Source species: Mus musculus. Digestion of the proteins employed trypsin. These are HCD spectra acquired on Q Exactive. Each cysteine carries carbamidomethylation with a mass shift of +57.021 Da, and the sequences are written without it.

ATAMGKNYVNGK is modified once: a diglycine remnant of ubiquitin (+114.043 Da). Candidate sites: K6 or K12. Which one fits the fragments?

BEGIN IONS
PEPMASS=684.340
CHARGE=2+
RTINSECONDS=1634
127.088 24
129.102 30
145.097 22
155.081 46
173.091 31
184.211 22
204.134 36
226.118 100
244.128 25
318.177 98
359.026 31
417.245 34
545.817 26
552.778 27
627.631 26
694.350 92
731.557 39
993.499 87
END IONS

K6, not K12, is consistent with y(2) at 204.134 and y(4) at 417.245. The peptide is ATAMGK[+114.0429]NYVNGK; the site is K6.

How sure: 99%
Peak annotations:
129.102 → y(1)-H2O
145.097 → a(2)
155.081 → b(2)-H2O
173.091 → b(2)
204.134 → y(2)
226.118 → b(3)-H2O
244.128 → b(3)
318.177 → y(3)
417.245 → y(4)
694.350 → y(6)